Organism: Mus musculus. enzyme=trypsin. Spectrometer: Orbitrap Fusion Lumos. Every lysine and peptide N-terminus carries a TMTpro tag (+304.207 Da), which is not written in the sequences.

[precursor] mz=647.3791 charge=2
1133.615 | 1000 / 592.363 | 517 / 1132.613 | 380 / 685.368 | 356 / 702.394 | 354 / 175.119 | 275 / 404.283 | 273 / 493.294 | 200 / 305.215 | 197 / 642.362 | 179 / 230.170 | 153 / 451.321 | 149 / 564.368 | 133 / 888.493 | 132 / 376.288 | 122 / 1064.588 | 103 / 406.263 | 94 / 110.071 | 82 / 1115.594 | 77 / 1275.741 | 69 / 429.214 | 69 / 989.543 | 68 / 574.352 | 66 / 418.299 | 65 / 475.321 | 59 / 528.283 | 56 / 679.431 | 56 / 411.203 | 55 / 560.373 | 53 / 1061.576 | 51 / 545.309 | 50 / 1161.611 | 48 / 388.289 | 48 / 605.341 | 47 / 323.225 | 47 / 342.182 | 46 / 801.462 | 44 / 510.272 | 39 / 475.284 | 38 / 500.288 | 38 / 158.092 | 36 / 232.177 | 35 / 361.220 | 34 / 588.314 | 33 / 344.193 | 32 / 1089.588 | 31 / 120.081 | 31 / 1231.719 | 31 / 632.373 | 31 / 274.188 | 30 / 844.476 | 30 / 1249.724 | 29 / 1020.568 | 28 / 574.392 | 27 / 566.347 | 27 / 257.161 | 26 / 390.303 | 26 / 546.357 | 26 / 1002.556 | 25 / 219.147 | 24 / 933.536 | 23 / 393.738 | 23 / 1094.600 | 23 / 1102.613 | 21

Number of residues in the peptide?
9 residues long.

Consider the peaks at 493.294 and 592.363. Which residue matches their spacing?
Subtraction gives 99.069, which matches the residue mass of valine (V) (99.068).

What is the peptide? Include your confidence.
TSVPPFSVR
Probability: 0.99

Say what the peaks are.
120.081 is imm F, 158.092 is y1-NH3, 175.119 is y1, 257.161 is y2-NH3, 274.188 is y2, 305.215 is whole tag, 342.182 is PPF internal, 344.193 is y3-NH3, 361.220 is y3, 406.263 is b1, 429.214 is PPFS internal, 475.284 is b2-H2O, 493.294 is b2, 528.283 is PPFSV internal, 564.368 is a3, 574.352 is b3-H2O, 588.314 is y5-NH3, 592.363 is b3, 605.341 is y5, 685.368 is y6-NH3, 702.394 is y6, 801.462 is y7, 888.493 is y8, 933.536 is b6, 1002.556 is b7-H2O, 1020.568 is b7

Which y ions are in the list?
y1, y2, y3, y5, y6, y7 and y8.